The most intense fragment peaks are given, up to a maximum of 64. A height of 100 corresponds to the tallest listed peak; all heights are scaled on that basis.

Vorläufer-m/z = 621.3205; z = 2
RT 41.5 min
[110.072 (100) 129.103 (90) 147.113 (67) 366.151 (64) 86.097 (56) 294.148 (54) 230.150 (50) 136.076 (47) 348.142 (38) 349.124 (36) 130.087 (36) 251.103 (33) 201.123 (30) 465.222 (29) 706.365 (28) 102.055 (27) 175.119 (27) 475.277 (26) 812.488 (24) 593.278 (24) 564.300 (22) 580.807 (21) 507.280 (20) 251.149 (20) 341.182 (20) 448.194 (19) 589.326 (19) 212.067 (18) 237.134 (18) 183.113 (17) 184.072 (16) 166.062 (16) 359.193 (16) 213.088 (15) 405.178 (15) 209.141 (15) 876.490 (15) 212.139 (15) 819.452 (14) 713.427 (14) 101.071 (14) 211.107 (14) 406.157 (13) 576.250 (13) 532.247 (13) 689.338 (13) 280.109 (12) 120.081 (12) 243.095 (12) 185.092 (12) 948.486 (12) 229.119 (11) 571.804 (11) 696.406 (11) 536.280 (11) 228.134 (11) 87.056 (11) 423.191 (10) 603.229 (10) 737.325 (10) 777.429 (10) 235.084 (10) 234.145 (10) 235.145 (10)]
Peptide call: NNHVQLLEM[Oxidation]K
Assignment confidence: 99%
Molecular formula: C52H88N16O17S
Mass error: +2.4 ppm
Intensity explained: 69%
Cleavages seen: 9 of 9
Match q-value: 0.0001
Protein match: V-type proton ATPase 116 kDa subunit a 3 (vha-6, G5EGP4)
Position in protein: 120-129
Fragment ions:
[110.072 (100) [H immonium] 129.103 (90) [y1-H2O] 147.113 (67) [y1] 366.151 (64) [b3] 86.097 (56) [L/I immonium] 294.148 (54) [y2] 230.150 (50) [y2-CH4SO] 136.076 (47) [n/a] 348.142 (38) [b3-H2O] 349.124 (36) [b3-NH3] 130.087 (36) [y1-NH3] 251.103 (33) [n/a] 201.123 (30) [n/a] 465.222 (29) [b4] 706.365 (28) [b6] 102.055 (27) [E immonium] 175.119 (27) [n/a] 475.277 (26) [y8-CH4SO++] 812.488 (24) [y7-CH4SO] 593.278 (24) [b5] 564.300 (22) [y9++] 580.807 (21) [n/a] 507.280 (20) [y8++] 251.149 (20) [n/a] 341.182 (20) [n/a] 448.194 (19) [b4-NH3] 589.326 (19) [prec-CH4SO++] 212.067 (18) [b2-NH3] 237.134 (18) [int. HV] 183.113 (17) [n/a] 184.072 (16) [n/a] 166.062 (16) [n/a] 359.193 (16) [y3-CH4SO] 213.088 (15) [n/a] 405.178 (15) [y3-H2O] 209.141 (15) [int. HV-CO] 876.490 (15) [y7] 212.139 (15) [n/a] 819.452 (14) [b7] 713.427 (14) [n/a] 101.071 (14) [Q immonium] 211.107 (14) [n/a] 406.157 (13) [n/a] 576.250 (13) [b5-NH3] 532.247 (13) [n/a] 689.338 (13) [b6-NH3] 280.109 (12) [n/a] 120.081 (12) [n/a] 243.095 (12) [n/a] 185.092 (12) [n/a] 948.486 (12) [b8] 229.119 (11) [n/a] 571.804 (11) [n/a] 696.406 (11) [n/a] 536.280 (11) [y4] 228.134 (11) [int. VQ] 87.056 (11) [a1] 423.191 (10) [y3] 603.229 (10) [n/a] 737.325 (10) [n/a] 777.429 (10) [y6] 235.084 (10) [n/a] 234.145 (10) [n/a] 235.145 (10) [n/a]]

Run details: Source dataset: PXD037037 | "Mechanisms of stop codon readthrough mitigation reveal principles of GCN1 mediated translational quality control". The study's record names Caenorhabditis elegans and Homo sapiens. The protein sample was treated with trypsin for digestion. Instrument used: Q Exactive HF. Fragmentation used: HCD.